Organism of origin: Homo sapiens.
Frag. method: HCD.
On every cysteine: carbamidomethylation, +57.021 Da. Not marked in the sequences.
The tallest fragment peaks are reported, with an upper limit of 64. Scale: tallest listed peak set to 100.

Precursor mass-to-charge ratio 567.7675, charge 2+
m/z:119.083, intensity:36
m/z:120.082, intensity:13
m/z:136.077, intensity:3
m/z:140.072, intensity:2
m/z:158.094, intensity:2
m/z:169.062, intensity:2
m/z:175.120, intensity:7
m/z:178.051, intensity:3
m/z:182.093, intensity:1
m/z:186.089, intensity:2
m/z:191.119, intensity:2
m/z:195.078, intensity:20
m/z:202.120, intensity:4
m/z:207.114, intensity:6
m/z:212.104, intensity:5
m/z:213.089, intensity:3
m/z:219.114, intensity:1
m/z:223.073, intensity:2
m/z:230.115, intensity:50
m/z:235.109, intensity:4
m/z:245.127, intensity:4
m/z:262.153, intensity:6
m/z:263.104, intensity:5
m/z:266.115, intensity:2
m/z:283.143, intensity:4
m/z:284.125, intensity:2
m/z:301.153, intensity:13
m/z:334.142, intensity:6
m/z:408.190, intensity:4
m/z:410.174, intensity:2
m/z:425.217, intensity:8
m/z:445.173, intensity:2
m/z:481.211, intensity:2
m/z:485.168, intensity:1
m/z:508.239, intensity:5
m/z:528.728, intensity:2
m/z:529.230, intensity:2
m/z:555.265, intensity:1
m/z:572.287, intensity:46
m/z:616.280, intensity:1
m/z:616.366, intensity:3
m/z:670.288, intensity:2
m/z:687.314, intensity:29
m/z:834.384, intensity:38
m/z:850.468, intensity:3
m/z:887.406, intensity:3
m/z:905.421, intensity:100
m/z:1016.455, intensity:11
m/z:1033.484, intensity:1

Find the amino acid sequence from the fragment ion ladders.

The 2+ precursor ion, m/z 567.7675, has neutral mass 1133.520 Da.

y fragments, read from the C-terminus, starting with one water and one proton (19.018):
y1 175.120: +156.102 = R
y2 262.153: +87.033 = S
y3 425.217: +163.064 = Y
y4 572.287: +147.070 = F
y5 687.314: +115.027 = D
y6 834.384: +147.070 = F
y7 905.421: +71.037 = A
y8 1033.484: +128.063 = Q
Last y -> MH+ (whole peptide): 101.04 = T

b ions: N-terminus first, starting mass one proton (1.007):
b2 230.115: +229.108 = tentatively Q + T, order unknown
b3 301.153: +71.038 = A

The matched peptide reads TQAFDFYSR and has a calculated mass of 1133.514 Da.

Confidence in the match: confident, 99%
Ion assignments: 905.42 = y7, 230.12 = b2, 572.29 = y4, 834.38 = y6, 687.31 = y5, 301.15 = b3, 120.08 = immonium F, 1016.46 = y8-NH3, 425.22 = y3, 175.12 = y1, 334.14 = int. AFD, 262.15 = y2, 263.10 = int. FD, 212.10 = b2-H2O, 508.24 = y8-H2O++, 202.12 = a2, 408.19 = y3-NH3, 245.13 = y2-NH3, 283.14 = b3-H2O, 235.11 = int. FD-CO, 136.08 = immonium Y, 887.41 = y7-H2O, 213.09 = b2-NH3, 191.12 = int. AF-CO, 410.17 = int. FDF, 158.09 = y1-NH3, 670.29 = y5-NH3, 284.13 = b3-NH3, 481.21 = int. AFDF, 555.27 = y4-NH3, 219.11 = int. AF, 1033.48 = y8